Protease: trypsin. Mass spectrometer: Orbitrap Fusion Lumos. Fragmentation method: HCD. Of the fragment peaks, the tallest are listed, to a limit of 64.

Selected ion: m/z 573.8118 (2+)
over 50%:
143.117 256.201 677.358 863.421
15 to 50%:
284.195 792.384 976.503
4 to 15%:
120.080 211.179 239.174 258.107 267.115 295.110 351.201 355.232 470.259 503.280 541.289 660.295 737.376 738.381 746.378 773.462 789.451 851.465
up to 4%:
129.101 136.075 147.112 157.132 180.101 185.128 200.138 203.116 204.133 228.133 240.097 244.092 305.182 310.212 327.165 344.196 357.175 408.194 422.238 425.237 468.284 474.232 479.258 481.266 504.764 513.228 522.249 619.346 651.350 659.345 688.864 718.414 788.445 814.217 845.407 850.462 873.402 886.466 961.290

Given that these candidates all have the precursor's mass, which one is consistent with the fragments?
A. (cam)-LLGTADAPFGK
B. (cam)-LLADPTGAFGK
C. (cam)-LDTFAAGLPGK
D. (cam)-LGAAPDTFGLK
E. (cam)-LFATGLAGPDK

Which one? B, (cam)-LLADPTGAFGK. The number of matched b and y ions is 6 for A, 12 for B, 3 for C, 3 for D and 3 for E.

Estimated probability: 85%
Fragment assignments: 863.421 [y9] | 256.201 [a2] | 143.117 [a1] | 677.358 [y7] | 284.195 [b2] | 976.503 [y10] | 792.384 [y8] | 351.201 [y3] | 355.232 [b3] | 470.259 [b4] | 120.080 [imm. F] | 204.133 [y2] | 659.345 [y7-H2O] | 129.101 [y1-H2O] | 157.132 [internal-LA-CO] | 147.112 [y1] | 474.232 [internal-PTGAF] | 479.258 [y5] | 422.238 [y4] | 185.128 [internal-LA] | 845.407 [y9-H2O] | 327.165 [internal-PTGA]